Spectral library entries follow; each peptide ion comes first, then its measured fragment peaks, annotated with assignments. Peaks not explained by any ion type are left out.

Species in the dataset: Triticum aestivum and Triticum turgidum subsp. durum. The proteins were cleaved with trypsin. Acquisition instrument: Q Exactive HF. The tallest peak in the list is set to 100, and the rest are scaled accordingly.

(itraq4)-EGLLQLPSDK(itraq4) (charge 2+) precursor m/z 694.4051
mz 145.109 h 50 ion cleaved tag;
mz 246.156 h 19 ion a1;
mz 274.152 h 10 ion b1;
mz 291.214 h 100 ion y1;
mz 416.261 h 21 ion a3;
mz 444.252 h 33 ion b3;
mz 557.341 h 26 ion b4;
mz 590.325 h 85 ion y4;
mz 685.397 h 58 ion b5;
mz 703.412 h 16 ion y5;
mz 798.479 h 15 ion b6;
mz 814.441 h 10 ion y6-NH3;
mz 944.543 h 9 ion y7
How sure: almost certain

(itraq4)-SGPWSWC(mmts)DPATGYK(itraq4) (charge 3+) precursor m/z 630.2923
mz 136.075 h 24 ion immonium Y;
mz 141.102 h 20 ion internal PA-CO;
mz 145.109 h 34 ion cleaved tag;
mz 159.091 h 88 ion immonium W;
mz 169.097 h 24 ion internal PA;
mz 291.213 h 67 ion y1;
mz 381.717 h 15 ion y6-H2O^2+;
mz 454.275 h 31 ion y2;
mz 511.300 h 67 ion y3;
mz 544.298 h 45 ion a4;
mz 572.291 h 48 ion b4;
mz 612.346 h 100 ion y4;
mz 641.311 h 68 ion b5-H2O;
mz 659.325 h 47 ion b5;
mz 683.383 h 36 ion y5;
mz 762.419 h 22 ion y6-H2O;
mz 780.432 h 65 ion y6;
mz 1109.418 h 24 ion b8
How sure: almost certain

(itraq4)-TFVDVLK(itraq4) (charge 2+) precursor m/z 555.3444
mz 120.081 h 19 ion immonium F;
mz 145.109 h 60 ion cleaved tag;
mz 218.162 h 31 ion a1;
mz 246.156 h 27 ion b1;
mz 291.215 h 100 ion y1;
mz 393.227 h 13 ion b2;
mz 404.298 h 42 ion y2;
mz 492.294 h 22 ion b3;
mz 503.363 h 39 ion y3;
mz 607.318 h 50 ion b4;
mz 618.393 h 31 ion y4;
mz 717.460 h 22 ion y5;
mz 864.533 h 32 ion y6
How sure: almost certain